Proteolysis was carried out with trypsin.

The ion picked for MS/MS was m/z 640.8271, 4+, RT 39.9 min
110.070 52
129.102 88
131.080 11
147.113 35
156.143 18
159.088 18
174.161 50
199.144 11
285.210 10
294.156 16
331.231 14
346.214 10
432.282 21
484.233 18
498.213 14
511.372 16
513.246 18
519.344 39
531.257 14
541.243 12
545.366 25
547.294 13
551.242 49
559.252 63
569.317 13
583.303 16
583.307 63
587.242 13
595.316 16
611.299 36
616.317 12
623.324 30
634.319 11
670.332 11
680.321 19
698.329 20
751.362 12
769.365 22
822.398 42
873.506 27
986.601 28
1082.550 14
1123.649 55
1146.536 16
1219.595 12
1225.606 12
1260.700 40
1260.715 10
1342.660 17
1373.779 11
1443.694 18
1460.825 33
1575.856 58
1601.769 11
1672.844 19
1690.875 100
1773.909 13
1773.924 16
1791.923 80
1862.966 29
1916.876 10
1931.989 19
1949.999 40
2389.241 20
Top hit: VGHM[Oxidation]GISATDDSLHHIDNVLTAIK (firm)
Mods: oxidation on M4 | Elemental formula: C109H178N32O37S | Matched intensity: 56% | Bond coverage: 18 of 23 | Precursor neutral mass: 2559.279 Da | Residues whose order the peaks leave open: V1-H3, M4-G5, D17-N18, A22-I23
Fragment matches: y1 (147.113); y3 (331.231); y4 (432.282); y5 (545.366); y8 (873.506); y9 (986.601); y10 (1123.649); y11 (1260.700); y12 (1373.779); y13 (1460.825); y14 (1575.856); y15 (1690.875); y16 (1791.923); y17 (1862.966); y18 (1949.999); b3 (294.156); b5 (498.213); b6 (611.299); b7 (698.329); b8 (769.365); b18 (1916.876); y16-H2O (1773.909); y18-H2O (1931.989); b7-H2O (680.321); b8-H2O (751.362); a2 (129.102); a6 (583.303); a7 (670.332); H immonium (110.070)